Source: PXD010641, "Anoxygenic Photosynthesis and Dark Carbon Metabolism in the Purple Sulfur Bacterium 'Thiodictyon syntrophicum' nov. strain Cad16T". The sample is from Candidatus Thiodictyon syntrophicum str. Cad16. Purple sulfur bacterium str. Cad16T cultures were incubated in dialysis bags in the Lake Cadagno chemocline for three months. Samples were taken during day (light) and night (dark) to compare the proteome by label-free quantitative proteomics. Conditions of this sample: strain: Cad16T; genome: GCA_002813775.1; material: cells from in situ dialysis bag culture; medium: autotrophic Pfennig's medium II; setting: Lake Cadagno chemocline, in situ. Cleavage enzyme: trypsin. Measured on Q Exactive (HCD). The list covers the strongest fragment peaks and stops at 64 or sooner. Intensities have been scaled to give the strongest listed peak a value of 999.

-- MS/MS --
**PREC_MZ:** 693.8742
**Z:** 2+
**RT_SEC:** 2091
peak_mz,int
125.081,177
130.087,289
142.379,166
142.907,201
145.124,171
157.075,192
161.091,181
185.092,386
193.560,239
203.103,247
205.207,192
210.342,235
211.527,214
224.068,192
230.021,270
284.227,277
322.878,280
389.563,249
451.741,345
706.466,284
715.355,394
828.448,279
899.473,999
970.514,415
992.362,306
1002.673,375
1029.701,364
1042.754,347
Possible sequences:
- TTLTAAITMHQAK (confidence 90%)
Elemental formula: C59H103N17O19S
Theoretical neutral mass: 1385.7337 Da
Precursor mass error: +0.1 ppm
Share of listed intensity explained: 36%
From protein: Elongation factor Tu (tuf, A0A2K8UDK2)
Protein positions: 26-38
Protein's organism: Candidatus Thiodictyon
Precursor neutral mass: 1385.734 Da
Assignments:
y(1)-NH3	130.087
b(2)-H2O	185.092
b(2)	203.103
y(6)	715.355
y(7)	828.448
y(8)	899.473
y(9)	970.514